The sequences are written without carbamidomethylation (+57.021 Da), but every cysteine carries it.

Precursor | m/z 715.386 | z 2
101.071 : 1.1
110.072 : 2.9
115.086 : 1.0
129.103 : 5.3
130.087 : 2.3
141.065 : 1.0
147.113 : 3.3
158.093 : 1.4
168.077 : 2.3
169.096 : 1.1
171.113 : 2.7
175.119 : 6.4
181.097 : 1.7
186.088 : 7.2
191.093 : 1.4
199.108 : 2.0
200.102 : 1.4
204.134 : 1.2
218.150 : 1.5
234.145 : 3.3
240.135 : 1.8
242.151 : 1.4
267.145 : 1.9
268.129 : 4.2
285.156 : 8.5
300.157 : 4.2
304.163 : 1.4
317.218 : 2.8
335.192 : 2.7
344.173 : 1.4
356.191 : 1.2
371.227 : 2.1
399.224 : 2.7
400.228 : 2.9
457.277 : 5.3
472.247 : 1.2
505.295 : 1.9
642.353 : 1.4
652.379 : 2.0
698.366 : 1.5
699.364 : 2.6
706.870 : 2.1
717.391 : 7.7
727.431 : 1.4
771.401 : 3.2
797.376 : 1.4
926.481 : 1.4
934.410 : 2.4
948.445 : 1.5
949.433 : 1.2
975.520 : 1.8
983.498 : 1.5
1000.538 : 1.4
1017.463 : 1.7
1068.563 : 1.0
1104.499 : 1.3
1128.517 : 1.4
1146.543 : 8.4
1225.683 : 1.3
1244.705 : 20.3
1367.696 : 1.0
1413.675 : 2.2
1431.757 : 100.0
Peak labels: y1 = 147.113, y2 = 234.145, y3 = 335.192, y5 = 505.295, b3 = 300.157, y1-H2O = 129.103, y1-NH3 = 130.087, y12-H2O = 1225.683, precursor-NH3++ = 706.870
Candidate: ADIRPGVTDGLTSK
Reliability: probable
PTMs: none; Intensity explained: 10%; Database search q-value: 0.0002; Source protein: Thiamine-binding protein domain-containing protein (SRIMR7_12380, A0ABY3YZ00); Precursor neutral mass: 1428.757 Da; Residues whose order the peaks leave open: A1-I3, R4-D9, G10-L11

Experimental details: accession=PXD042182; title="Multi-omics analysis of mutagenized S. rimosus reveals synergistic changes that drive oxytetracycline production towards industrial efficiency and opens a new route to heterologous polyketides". Organism of origin: Streptomyces rimosus subsp. rimosus. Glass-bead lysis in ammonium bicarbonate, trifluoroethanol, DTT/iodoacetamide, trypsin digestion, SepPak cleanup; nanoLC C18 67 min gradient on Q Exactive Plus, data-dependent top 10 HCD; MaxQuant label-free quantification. Conditions of this sample: material: cells. Cleavage enzyme: trypsin. Multiply charged fragments may be listed at their singly charged m/z, since the data were charge-deconvoluted.